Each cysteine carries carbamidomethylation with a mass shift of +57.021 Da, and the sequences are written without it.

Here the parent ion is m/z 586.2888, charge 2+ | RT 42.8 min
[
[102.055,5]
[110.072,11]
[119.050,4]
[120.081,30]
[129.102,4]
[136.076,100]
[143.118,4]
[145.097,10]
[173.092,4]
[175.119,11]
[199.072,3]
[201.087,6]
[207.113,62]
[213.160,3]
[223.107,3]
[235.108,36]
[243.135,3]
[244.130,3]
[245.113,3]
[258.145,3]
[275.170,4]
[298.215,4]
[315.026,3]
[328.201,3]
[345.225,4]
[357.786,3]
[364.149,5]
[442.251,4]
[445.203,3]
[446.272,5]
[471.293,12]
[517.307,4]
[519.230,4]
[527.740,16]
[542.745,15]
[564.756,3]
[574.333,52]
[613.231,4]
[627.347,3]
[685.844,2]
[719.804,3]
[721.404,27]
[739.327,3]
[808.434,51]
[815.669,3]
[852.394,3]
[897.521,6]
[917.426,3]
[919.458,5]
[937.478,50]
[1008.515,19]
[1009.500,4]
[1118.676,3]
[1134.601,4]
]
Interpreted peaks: 175.12 y1 +R; 345.23 y3 +GL; 446.27 y4 +T; 517.31 y5 +A; 574.33 y6 +G; 721.40 y7 +F; 808.43 y8 +S; 937.48 y9 +E; 1008.52 y10 +A; 235.11 b2 +YA; 364.15 b3 +E; 328.20 y3-17; 919.46 y9-18; 207.11 a2; 145.10 internal-AT-28; 173.09 internal-AT; 201.09 internal-AE; 102.06 Imm-E; 120.08 Imm-F; 136.08 Imm-Y
Candidates, best first:
#1 YAESFGATGLR, very strong, 99%
Modified residues: none
Theoretical neutral mass: 1170.5669 Da
Share of listed intensity explained: 76%
Bonds covered: 9 of 10
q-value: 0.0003
Observed mass: 1170.563 Da

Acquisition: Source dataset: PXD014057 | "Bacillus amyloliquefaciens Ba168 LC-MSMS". The biological source of the sample is Bacillus amyloliquefaciens. Sample details: strain: Ba168 (CGMCC 6462); material: culture supernatant proteins; medium: inorganic nitrogen medium (glucose, ammonium sulfate); time: 72 h; extract: ammonium sulfate precipitate, tryptic digest. The digestion used trypsin. Instrument | Q Exactive.